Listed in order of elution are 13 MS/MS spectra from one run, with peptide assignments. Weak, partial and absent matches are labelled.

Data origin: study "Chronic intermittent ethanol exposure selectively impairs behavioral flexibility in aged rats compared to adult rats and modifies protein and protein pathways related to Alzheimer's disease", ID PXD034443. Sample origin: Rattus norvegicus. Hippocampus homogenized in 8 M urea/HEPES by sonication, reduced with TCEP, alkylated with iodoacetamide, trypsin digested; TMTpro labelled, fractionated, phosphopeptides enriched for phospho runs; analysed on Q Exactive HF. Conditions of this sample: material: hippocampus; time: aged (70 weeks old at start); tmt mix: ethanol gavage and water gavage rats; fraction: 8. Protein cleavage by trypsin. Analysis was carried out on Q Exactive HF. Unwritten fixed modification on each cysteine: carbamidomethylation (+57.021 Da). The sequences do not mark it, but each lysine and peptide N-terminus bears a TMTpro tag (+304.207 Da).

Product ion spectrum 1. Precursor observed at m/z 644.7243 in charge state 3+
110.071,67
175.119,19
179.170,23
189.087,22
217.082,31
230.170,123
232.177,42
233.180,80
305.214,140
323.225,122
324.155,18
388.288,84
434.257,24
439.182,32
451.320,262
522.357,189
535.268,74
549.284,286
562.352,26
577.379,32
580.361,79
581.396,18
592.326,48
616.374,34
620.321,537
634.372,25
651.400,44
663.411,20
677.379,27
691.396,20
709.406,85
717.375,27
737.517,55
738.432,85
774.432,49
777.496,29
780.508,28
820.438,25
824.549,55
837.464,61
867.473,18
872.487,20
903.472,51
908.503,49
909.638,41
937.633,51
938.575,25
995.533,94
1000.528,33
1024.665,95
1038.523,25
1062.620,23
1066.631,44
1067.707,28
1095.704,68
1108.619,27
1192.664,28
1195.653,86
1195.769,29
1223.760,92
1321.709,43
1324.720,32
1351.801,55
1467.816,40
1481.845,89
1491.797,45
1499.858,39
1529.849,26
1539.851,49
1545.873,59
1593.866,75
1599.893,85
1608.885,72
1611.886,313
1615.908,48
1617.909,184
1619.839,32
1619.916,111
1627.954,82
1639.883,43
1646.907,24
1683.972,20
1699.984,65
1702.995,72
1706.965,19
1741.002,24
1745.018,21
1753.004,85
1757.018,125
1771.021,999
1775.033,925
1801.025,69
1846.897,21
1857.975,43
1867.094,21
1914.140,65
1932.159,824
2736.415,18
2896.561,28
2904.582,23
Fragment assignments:
m/z 451.320: y1
m/z 580.361: y2
m/z 709.406: y3
m/z 837.464: y4
m/z 908.503: y5
m/z 995.533: y6
m/z 1108.619: y7
m/z 1195.653: y8
m/z 737.517: b1
m/z 824.549: b2
m/z 937.633: b3
m/z 1024.665: b4
m/z 1095.704: b5
m/z 1223.760: b6
m/z 1481.845: b8
m/z 562.352: y2-H2O
m/z 691.396: y3-H2O
m/z 820.438: y4-NH3
m/z 909.638: a3
m/z 1067.707: a5
m/z 1195.769: a6
m/z 1932.159: parent
m/z 305.214: whole tag
Putative IDs:
* KSLSAQEEK (0.99)

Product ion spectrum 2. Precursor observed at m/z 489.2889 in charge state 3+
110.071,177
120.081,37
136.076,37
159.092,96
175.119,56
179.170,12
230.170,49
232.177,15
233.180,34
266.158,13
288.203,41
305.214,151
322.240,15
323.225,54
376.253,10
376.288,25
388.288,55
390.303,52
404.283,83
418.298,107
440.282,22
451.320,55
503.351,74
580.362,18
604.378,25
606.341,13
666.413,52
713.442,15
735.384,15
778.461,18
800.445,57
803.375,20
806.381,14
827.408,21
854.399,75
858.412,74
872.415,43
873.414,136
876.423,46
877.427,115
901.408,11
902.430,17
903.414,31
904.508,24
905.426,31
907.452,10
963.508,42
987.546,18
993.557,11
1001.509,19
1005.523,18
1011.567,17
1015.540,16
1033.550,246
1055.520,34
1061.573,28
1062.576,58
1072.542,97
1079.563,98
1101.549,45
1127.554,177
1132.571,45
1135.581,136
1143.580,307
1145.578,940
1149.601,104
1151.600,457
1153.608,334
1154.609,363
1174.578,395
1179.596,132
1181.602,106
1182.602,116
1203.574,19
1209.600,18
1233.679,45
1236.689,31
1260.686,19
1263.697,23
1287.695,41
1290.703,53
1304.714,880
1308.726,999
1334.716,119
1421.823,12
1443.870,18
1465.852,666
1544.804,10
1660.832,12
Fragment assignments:
m/z 451.320: y1
m/z 800.445: y4
m/z 963.508: y5
m/z 1062.576: y6
m/z 404.283: b1
m/z 503.351: b2
m/z 666.413: b3
m/z 1015.540: b6
m/z 376.288: a1
m/z 987.546: a6
m/z 1465.852: parent
m/z 136.076: immonium Y
m/z 305.214: whole tag
Putative IDs:
* VVYPTEK plus a sodium ion in place of a proton (+21.982 Da), site not determined (0.30)

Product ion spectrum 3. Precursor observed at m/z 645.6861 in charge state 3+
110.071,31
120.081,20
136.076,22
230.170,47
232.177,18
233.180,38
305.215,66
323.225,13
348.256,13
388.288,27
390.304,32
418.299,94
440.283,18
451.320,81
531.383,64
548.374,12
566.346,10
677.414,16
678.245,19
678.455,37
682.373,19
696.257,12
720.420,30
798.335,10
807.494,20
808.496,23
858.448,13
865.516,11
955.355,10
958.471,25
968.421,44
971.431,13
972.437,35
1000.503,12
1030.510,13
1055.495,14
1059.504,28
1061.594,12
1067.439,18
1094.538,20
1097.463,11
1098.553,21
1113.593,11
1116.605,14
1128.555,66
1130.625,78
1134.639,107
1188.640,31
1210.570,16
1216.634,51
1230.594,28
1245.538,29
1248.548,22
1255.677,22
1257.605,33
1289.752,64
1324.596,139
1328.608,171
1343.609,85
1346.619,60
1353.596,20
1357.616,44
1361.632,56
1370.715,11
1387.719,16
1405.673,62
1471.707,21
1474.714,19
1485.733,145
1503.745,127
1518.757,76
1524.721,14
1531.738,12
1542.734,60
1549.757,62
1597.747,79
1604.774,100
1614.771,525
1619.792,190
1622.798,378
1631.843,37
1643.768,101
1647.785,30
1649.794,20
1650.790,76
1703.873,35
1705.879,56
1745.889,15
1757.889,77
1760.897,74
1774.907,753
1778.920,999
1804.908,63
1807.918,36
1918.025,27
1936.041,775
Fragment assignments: no assignments
Putative IDs: unknown

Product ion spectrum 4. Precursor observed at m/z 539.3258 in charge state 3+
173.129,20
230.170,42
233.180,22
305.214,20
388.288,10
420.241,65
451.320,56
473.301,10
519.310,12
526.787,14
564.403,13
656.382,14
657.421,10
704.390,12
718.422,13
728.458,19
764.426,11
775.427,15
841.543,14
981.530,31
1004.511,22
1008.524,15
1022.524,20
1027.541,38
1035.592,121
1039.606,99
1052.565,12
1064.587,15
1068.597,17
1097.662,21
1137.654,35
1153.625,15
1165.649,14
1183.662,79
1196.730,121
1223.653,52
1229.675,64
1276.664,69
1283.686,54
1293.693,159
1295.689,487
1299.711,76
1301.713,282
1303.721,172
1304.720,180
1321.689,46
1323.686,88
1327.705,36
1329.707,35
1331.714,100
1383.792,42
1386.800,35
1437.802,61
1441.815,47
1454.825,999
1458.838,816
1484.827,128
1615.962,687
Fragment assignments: no assignments
Putative IDs: no reliable match

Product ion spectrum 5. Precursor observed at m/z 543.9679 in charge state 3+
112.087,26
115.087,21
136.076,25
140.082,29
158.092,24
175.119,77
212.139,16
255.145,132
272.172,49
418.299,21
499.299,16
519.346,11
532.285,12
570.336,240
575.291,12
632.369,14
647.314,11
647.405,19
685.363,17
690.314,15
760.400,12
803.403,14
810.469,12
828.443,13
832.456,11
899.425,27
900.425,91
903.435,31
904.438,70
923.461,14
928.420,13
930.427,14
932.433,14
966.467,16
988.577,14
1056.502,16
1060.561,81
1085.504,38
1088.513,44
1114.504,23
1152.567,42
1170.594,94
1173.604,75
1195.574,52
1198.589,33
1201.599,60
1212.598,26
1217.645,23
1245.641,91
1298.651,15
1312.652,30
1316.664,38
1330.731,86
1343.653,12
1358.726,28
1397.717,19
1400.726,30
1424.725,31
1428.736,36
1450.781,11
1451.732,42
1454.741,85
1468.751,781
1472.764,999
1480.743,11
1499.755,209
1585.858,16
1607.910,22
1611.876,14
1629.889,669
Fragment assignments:
m/z 175.119: y1
m/z 272.172: y2
m/z 499.299: y5
m/z 570.336: y6
m/z 1212.598: y11
m/z 418.299: b1
m/z 519.346: b2
m/z 647.405: b3
m/z 810.469: b4
m/z 1060.561: b6
m/z 1245.641: b9
m/z 1358.726: b10
m/z 158.092: y1-NH3
m/z 255.145: y2-NH3
m/z 690.314: y7-NH3
m/z 803.403: y8-NH3
m/z 966.467: y9-NH3
m/z 1195.574: y11-NH3
m/z 1217.645: a9
m/z 1330.731: a10
m/z 1629.889: parent
m/z 112.087: immonium R-NH3
m/z 136.076: immonium Y
Putative IDs:
* ITQYLDAGGIPR + a sodium ion in place of a proton (+21.982 Da) (site open) (0.90)

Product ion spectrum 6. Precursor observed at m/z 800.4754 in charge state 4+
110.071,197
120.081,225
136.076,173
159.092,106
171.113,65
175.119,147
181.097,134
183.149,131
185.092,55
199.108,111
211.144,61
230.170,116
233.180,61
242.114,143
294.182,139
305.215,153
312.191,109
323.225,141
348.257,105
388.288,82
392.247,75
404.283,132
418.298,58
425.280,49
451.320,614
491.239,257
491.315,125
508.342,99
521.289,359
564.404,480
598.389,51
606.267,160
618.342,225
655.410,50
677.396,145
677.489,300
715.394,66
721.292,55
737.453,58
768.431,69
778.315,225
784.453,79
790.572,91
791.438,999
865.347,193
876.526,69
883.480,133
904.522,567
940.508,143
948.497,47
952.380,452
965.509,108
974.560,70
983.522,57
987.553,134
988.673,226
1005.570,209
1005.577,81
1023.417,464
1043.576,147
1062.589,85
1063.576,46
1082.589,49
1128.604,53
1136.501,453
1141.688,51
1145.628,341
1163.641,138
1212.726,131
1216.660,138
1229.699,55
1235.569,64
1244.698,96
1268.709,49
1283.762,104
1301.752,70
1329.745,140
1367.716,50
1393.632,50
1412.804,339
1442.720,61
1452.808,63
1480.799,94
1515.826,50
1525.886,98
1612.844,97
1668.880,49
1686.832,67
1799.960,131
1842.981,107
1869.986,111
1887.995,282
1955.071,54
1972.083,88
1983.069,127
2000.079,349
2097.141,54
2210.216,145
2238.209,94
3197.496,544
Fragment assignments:
m/z 451.320: y1
m/z 564.404: y2
m/z 677.489: y3
m/z 790.572: y4
m/z 988.673: y6
m/z 392.247: b1
m/z 521.289: b2
m/z 618.342: b3
m/z 715.394: b4
m/z 883.480: b6
m/z 940.508: b7
m/z 1887.995: b13
m/z 1869.986: b13-H2O
m/z 1983.069: b14-H2O
m/z 1145.628: b17-H2O++
m/z 242.114: int. GPS
m/z 294.182: int. IPT-H2O
m/z 312.191: int. IPT
m/z 948.497: int. PSEKN[Deamidated]S
m/z 305.215: whole tag
Putative IDs:
* SEPPPAGPSEKN[Deamidated]SIPIPTIIIK (0.90)

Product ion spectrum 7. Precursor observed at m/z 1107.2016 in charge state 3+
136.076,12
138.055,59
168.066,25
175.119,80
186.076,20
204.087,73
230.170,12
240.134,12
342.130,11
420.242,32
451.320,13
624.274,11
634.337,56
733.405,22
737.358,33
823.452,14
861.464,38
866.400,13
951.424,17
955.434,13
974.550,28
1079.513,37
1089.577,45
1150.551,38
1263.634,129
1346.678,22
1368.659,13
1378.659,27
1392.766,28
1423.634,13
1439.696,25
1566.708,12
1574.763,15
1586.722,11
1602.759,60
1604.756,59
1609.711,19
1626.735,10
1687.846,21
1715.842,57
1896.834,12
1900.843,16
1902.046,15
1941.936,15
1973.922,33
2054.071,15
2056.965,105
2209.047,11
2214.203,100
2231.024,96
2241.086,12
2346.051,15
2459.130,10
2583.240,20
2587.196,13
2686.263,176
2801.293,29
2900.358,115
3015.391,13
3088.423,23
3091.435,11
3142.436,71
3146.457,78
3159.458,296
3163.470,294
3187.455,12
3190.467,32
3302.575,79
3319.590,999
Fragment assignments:
m/z 175.119: y1
m/z 624.274: y5
m/z 737.358: y6
m/z 866.400: y7
m/z 1079.513: y10
m/z 1150.551: y11
m/z 1263.634: y12
m/z 1378.659: y13
m/z 1604.756: y15
m/z 2231.024: y20
m/z 2346.051: y21
m/z 2459.130: y22
m/z 2587.196: y23
m/z 2686.263: y24
m/z 2801.293: y25
m/z 2900.358: y26
m/z 420.242: b1
m/z 634.337: b3
m/z 733.405: b4
m/z 861.464: b5
m/z 974.550: b6
m/z 1089.577: b7
m/z 1368.659: b9
m/z 1439.696: b10
m/z 1602.759: b11
m/z 1715.842: b12
m/z 1941.936: b14
m/z 2056.965: b15
m/z 2241.086: b17
m/z 2583.240: b21
m/z 1574.763: a11
m/z 1687.846: a12
m/z 3319.590: parent
m/z 342.130: int. PED
m/z 136.076: immonium Y
Putative IDs:
* DVDVQIDQEAYLPEDIAGGVEIYNGDR + a sodium ion in place of a proton (+21.982 Da) (site open) (0.90)

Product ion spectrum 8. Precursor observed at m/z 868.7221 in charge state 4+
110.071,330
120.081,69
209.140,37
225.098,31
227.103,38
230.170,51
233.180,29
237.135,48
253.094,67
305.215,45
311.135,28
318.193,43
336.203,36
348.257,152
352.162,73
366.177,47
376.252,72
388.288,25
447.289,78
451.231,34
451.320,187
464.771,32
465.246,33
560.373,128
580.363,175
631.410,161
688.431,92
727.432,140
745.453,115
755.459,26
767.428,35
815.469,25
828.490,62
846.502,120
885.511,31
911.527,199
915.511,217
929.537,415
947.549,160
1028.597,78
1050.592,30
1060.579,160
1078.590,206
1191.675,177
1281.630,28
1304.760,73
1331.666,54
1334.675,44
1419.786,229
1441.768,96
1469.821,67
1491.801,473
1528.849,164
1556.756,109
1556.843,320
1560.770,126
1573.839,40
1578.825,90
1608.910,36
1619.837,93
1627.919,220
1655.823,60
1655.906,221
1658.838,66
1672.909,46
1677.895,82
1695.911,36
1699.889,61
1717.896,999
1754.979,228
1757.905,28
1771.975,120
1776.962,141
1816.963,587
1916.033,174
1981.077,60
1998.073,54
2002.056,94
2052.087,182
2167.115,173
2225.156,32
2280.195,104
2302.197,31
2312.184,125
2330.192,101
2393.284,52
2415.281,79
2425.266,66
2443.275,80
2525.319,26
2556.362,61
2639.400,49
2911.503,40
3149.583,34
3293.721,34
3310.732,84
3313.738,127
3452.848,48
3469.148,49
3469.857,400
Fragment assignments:
m/z 451.320: y1
m/z 580.363: y2
m/z 727.432: y3
m/z 915.511: y5
m/z 1028.597: y6
m/z 1469.821: y11
m/z 1717.896: y13
m/z 1816.963: y14
m/z 1916.033: y15
m/z 2525.319: y20
m/z 376.252: b1
m/z 447.289: b2
m/z 560.373: b3
m/z 631.410: b4
m/z 688.431: b5
m/z 745.453: b6
m/z 846.502: b7
m/z 947.549: b8
m/z 1078.590: b9
m/z 1191.675: b10
m/z 1304.760: b11
m/z 1419.786: b12
m/z 1556.843: b13
m/z 1655.906: b14
m/z 1754.979: b15
m/z 1699.889: y13-H2O
m/z 828.490: b7-H2O
m/z 929.537: b8-H2O
m/z 1060.579: b9-H2O
m/z 348.257: a1
m/z 1050.592: a9
m/z 1528.849: a13
m/z 1627.919: a14
m/z 209.140: int. HV-CO
m/z 225.098: int. DH-CO
m/z 237.135: int. HV
m/z 253.094: int. DH
m/z 336.203: int. HVV
m/z 352.162: int. DHV
m/z 366.177: int. IDH
m/z 451.231: int. DHVV
m/z 465.246: int. IDHV
m/z 110.071: immonium H
m/z 120.081: immonium F
m/z 305.215: whole tag
Putative IDs:
* AALAGGTTMIIDHVVPEPGSSLLTSFEK plus a sodium ion in place of a proton (+21.982 Da), site not determined (0.90)

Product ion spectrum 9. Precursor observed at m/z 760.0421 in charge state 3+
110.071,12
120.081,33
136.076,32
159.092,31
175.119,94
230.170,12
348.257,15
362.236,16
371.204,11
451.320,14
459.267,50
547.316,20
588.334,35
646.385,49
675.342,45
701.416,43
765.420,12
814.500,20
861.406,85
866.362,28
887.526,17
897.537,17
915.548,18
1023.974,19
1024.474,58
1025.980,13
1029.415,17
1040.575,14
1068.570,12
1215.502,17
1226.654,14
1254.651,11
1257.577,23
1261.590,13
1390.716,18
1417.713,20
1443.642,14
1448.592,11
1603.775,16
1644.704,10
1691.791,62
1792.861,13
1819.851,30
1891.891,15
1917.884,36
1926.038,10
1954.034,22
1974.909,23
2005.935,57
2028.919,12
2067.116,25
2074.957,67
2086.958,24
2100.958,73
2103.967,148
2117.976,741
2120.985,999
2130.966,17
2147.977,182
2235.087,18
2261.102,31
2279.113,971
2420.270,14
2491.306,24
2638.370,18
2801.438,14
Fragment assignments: no assignments
Putative IDs: unknown

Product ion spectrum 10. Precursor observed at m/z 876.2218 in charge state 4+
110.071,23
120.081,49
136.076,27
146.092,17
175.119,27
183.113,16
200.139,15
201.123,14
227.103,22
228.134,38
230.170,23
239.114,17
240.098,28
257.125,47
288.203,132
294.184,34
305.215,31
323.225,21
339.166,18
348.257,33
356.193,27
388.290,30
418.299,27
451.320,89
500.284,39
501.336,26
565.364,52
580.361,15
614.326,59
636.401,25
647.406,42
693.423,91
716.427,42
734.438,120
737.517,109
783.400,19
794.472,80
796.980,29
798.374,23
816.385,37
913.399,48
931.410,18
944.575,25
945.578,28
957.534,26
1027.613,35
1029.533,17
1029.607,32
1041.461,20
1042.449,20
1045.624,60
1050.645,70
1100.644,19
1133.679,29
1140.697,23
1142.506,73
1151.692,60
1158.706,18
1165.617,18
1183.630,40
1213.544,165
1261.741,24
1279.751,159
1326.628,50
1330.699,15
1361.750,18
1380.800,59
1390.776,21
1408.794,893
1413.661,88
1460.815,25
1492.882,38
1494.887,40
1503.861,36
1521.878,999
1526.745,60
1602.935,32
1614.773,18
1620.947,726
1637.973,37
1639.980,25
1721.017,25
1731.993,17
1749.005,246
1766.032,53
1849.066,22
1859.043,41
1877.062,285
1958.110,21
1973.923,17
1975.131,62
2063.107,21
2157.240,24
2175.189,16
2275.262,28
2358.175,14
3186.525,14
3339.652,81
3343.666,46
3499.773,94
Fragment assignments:
m/z 175.119: y1
m/z 288.203: y2
m/z 500.284: y4
m/z 614.326: y5
m/z 816.385: y7
m/z 931.410: y8
m/z 1142.506: y10
m/z 1213.544: y11
m/z 1326.628: y12
m/z 1413.661: y13
m/z 1526.745: y14
m/z 737.517: b1
m/z 1050.645: b4
m/z 1151.692: b5
m/z 1279.751: b6
m/z 1408.794: b7
m/z 1521.878: b8
m/z 1620.947: b9
m/z 1749.005: b10
m/z 1877.062: b11
m/z 798.374: y7-H2O
m/z 913.399: y8-H2O
m/z 1041.461: y9-H2O
m/z 1042.449: y9-NH3
m/z 1133.679: b5-H2O
m/z 1261.741: b6-H2O
m/z 1390.776: b7-H2O
m/z 1503.861: b8-H2O
m/z 1602.935: b9-H2O
m/z 1731.993: b10-NH3
m/z 1859.043: b11-H2O
m/z 1958.110: b12-H2O
m/z 1380.800: a7
m/z 1721.017: a10
m/z 1849.066: a11
m/z 183.113: int. LS-H2O
m/z 200.139: int. VQ-CO
m/z 201.123: int. LS
m/z 228.134: int. VQ
m/z 257.125: int. QQ
m/z 356.193: int. VQQ
m/z 305.215: whole tag
Putative IDs:
* KPSETQELVQQVLSLAT[Dehydrated]QDSDNPDLR (0.85)
* KPSETQELVQQVLSLATQD[Dehydrated]SDNPDLR (0.05)
Too few site-determining ions to place the modification firmly.

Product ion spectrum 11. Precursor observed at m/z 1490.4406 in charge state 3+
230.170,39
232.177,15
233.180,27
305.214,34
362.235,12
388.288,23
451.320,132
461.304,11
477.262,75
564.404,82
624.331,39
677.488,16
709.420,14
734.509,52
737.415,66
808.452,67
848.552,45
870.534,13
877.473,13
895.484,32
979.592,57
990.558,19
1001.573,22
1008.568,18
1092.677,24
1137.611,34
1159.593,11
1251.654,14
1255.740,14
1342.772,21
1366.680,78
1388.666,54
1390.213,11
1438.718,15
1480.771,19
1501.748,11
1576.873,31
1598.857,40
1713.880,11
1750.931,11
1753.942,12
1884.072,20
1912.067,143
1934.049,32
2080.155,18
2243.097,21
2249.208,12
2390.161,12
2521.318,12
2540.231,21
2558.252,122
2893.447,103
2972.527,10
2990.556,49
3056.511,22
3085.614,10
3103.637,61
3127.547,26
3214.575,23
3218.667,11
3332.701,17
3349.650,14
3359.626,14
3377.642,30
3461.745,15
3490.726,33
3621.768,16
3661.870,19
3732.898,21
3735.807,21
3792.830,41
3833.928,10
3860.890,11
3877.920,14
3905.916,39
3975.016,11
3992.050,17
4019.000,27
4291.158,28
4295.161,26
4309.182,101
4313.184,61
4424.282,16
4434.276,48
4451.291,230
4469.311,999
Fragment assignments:
m/z 451.320: y1
m/z 564.404: y2
m/z 677.488: y3
m/z 734.509: y4
m/z 848.552: y5
m/z 979.592: y6
m/z 1092.677: y7
m/z 1255.740: y8
m/z 1342.772: y9
m/z 1576.873: y11
m/z 1713.880: y12
m/z 2243.097: y17
m/z 2390.161: y18
m/z 2558.252: y20
m/z 2990.556: y21
m/z 3103.637: y22
m/z 3218.667: y23
m/z 3332.701: y24
m/z 3461.745: y25
m/z 3661.870: y27
m/z 3732.898: y28
m/z 362.235: b1
m/z 477.262: b2
m/z 624.331: b3
m/z 737.415: b4
m/z 808.452: b5
m/z 895.484: b6
m/z 1008.568: b7
m/z 1137.611: b8
m/z 1251.654: b9
m/z 1366.680: b10
m/z 1912.067: b12
m/z 2080.155: b14
m/z 2893.447: b21
m/z 3056.511: b22
m/z 3127.547: b23
m/z 3214.575: b24
m/z 3377.642: b25
m/z 3490.726: b26
m/z 3621.768: b27
m/z 3735.807: b28
m/z 3792.830: b29
m/z 3905.916: b30
m/z 4019.000: b31
m/z 2540.231: y20-H2O
m/z 2972.527: y21-H2O
m/z 3085.614: y22-H2O
m/z 3975.016: y30-H2O
m/z 877.473: b6-H2O
m/z 990.558: b7-H2O
m/z 1438.718: b21-NH3++
m/z 3359.626: b25-H2O
m/z 709.420: a4
m/z 1884.072: a12
m/z 3349.650: a25
m/z 3877.920: a30
m/z 4469.311: parent
m/z 305.214: whole tag
Putative IDs:
* GDFLASLENDIKPAFGTNQEDYASYIMNGIIK with a sodium ion in place of a proton (+21.982 Da); the site is not settled (0.90)

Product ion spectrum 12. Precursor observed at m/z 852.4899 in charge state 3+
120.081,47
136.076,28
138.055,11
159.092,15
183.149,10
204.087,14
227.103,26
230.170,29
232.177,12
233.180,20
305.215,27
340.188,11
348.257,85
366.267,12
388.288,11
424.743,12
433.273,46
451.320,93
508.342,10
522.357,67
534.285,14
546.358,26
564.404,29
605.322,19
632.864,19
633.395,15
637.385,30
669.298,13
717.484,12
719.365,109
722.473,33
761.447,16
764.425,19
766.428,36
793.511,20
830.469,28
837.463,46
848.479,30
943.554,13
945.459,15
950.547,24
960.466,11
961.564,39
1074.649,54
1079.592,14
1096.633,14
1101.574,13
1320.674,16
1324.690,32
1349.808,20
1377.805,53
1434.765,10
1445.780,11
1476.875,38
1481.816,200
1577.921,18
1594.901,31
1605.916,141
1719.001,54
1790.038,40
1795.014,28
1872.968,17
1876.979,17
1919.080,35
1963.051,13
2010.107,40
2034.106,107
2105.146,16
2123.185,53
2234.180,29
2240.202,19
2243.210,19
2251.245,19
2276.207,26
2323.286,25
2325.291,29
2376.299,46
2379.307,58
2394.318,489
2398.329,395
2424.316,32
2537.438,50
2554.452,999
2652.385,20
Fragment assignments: no assignments
Putative IDs: unidentified

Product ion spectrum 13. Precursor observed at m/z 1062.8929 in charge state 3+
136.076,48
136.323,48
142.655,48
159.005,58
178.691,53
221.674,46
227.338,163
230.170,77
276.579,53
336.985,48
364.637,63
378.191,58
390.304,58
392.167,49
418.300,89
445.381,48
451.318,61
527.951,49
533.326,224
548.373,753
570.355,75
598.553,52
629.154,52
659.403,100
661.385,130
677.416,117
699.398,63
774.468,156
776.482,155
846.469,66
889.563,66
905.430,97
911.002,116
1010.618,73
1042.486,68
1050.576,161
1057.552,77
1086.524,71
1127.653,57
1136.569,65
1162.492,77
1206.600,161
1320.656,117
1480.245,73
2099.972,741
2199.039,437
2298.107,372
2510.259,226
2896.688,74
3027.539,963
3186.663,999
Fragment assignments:
m/z 451.318: y1
m/z 548.373: y2
m/z 677.416: y3
m/z 776.482: y4
m/z 889.563: y5
m/z 418.300: b1
m/z 533.326: b2
m/z 661.385: b3
m/z 774.468: b4
m/z 1050.576: b6
m/z 2099.972: b14
m/z 2199.039: b15
m/z 2298.107: b16
m/z 2510.259: b18
m/z 659.403: y3-H2O
m/z 390.304: a1
m/z 3186.663: parent
m/z 136.076: immonium Y
Putative IDs:
* LDQLFEMADQYQYQVVLVEPK with a sodium ion in place of a proton (+21.982 Da) (unlocalised) (0.90)